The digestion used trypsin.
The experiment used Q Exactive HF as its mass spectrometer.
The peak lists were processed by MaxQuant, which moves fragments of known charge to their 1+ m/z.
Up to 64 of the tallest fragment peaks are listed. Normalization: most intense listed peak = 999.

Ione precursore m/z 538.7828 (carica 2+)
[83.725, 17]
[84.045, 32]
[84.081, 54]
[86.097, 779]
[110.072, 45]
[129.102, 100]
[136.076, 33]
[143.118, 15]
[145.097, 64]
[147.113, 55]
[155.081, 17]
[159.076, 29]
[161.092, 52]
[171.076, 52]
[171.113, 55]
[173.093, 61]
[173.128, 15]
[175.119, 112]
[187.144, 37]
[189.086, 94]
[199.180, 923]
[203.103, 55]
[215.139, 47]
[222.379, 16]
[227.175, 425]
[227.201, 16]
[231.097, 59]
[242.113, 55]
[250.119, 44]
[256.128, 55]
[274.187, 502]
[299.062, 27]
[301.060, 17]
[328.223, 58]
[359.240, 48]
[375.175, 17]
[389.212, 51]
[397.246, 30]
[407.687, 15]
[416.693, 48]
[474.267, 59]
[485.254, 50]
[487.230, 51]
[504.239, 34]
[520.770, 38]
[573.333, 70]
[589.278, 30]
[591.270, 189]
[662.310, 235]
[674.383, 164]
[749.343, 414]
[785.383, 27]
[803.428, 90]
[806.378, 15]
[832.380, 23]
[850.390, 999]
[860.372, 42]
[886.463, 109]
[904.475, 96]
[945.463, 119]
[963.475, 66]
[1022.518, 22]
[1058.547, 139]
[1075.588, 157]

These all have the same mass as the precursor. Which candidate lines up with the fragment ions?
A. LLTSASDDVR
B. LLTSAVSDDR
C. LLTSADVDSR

It's A: LLTSASDDVR. For the b and y ions, the match counts are 12 for A, 9 for B and 9 for C.

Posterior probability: 99%
Peak annotations: Imm-L/I 86.097, SA internal 159.076, TS-CO internal 161.092, TS-H2O internal 171.076, y(1) 175.119, LT-CO internal 187.144, TS internal 189.086, a(2) 199.180, LT internal 215.139, b(2) 227.175, y(2) 274.187, b(3) 328.223, y(7)²⁺ 375.175, y(3) 389.212, b(4)-H2O 397.246, y(8)-H2O²⁺ 416.693, y(4) 504.239, y(5) 591.270, y(6) 662.310, y(7) 749.343, y(8)-H2O 832.380, y(8) 850.390, y(9)-H2O 945.463, y(9) 963.475